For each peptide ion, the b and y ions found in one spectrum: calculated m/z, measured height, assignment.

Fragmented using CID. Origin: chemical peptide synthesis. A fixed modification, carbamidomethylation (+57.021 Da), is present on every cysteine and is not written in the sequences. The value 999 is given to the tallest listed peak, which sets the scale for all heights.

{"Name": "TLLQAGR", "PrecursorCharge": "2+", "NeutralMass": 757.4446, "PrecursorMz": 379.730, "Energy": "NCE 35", "mz_array": [215.139, 216.122, 232.140, 272.664, 303.178, 328.223, 329.206, 431.236, 456.282, 527.319, 544.320], "intensity_array": [440, 20, 30, 130, 100, 110, 30, 230, 60, 20, 999], "assignment": ["b2", "y4²⁺", "y2", "y5²⁺", "y3", "b3", "y6²⁺", "y4", "b4", "b5", "y5"]}

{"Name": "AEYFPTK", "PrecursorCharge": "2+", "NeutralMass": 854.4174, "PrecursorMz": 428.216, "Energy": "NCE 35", "mz_array": [147.113, 201.087, 248.160, 328.176, 345.213, 364.150, 392.697, 492.282, 511.219, 608.271, 655.345, 709.319, 784.388], "intensity_array": [20, 989, 20, 90, 290, 190, 40, 490, 100, 20, 999, 40, 70], "assignment": ["y1", "b2", "y2", "y5²⁺", "y3", "b3", "y6²⁺", "y4", "b4", "b5", "y5", "b6", "y6"]}

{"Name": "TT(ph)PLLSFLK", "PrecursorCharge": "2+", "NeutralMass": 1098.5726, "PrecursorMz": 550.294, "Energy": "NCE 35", "mz_array": [260.197, 283.069, 407.265, 409.263, 493.206, 494.297, 499.770, 606.290, 607.381, 720.465, 817.518, 998.532], "intensity_array": [10, 350, 60, 250, 120, 210, 20, 30, 110, 20, 999, 10], "assignment": ["y2", "b2", "y3", "y7²⁺", "b4", "y4", "y8²⁺", "b5", "y5", "y6", "y7", "y8"]}

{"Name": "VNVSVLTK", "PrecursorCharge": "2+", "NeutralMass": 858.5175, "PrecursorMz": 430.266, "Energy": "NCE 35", "mz_array": [147.113, 214.119, 248.160, 313.187, 323.710, 361.245, 380.732, 400.219, 460.313, 499.287, 547.345, 612.372, 646.413, 713.419, 760.456], "intensity_array": [40, 589, 70, 230, 20, 100, 30, 40, 170, 20, 669, 20, 999, 20, 180], "assignment": ["y1", "b2", "y2", "b3", "y6²⁺", "y3", "y7²⁺", "b4", "y4", "b5", "y5", "b6", "y6", "b7", "y7"]}

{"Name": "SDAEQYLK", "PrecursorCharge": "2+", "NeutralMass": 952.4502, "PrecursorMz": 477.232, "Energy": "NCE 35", "mz_array": [147.113, 203.066, 260.197, 274.103, 376.203, 403.146, 423.260, 433.716, 531.205, 551.319, 680.361, 694.268, 751.398, 807.352, 866.425], "intensity_array": [120, 390, 90, 110, 110, 90, 170, 40, 60, 290, 310, 70, 999, 260, 30], "assignment": ["y1", "b2", "y2", "b3", "y6²⁺", "b4", "y3", "y7²⁺", "b5", "y4", "y5", "b6", "y6", "b7", "y7"]}